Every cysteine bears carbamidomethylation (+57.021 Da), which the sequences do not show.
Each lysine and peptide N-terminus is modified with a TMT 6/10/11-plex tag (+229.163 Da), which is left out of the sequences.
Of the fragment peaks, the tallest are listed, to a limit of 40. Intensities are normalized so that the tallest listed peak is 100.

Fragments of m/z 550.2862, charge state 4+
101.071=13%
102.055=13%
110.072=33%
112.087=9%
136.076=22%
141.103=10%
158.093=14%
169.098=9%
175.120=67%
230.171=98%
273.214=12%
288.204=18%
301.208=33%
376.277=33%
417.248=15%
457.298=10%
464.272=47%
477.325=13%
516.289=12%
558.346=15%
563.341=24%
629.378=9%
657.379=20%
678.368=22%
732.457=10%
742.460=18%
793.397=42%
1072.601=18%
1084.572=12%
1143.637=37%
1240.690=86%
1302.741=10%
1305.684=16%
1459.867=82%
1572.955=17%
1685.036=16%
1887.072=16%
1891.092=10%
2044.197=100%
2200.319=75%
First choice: AYVDDTPAEQM[Oxidation]KAER
Estimated confidence: 0.99
Theoretical neutral mass: 2197.1091 Da; Precursor error: +3.0 ppm; Explained intensity: 51%; Protein's organism: Homo sapiens; Order taken from the database: T6-M11, K12-E14
Fragment assignments: 230.17 = intact tag; 1240.69 = y(9)-64; 175.12 = y(1); 464.27 = b(2); 793.40 = b(5); 1143.64 = y(8)-64; 301.21 = b(1); 563.34 = b(3); 136.08 = imm(Y); 678.37 = b(4); 1072.60 = y(7)-64; 558.35 = KAE internal; 158.09 = y(1)-17; 102.06 = imm(E); 101.07 = imm(Q); 273.21 = a(1); 732.46 = y(4); 112.09 = imm(R-17)

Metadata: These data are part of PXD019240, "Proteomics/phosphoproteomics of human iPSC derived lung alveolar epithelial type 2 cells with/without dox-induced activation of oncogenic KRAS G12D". Organism(s): Homo sapiens. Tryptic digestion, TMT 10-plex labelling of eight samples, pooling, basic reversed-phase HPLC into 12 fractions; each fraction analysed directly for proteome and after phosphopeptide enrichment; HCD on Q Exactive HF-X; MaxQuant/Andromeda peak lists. Sample conditions: strain: iPSC line with NKX2-1 GFP and SFTPC tdTomato reporters; material: iPSC-derived alveolar epithelial type 2 cells; genotype: doxycycline-inducible KRAS G12D in AAVS1; extract: whole proteome; tmt mix: doxycycline vs vehicle. The proteins were cleaved with trypsin. Recorded on Q Exactive HF-X. Charge deconvolution was applied to those fragments whose charge was readable.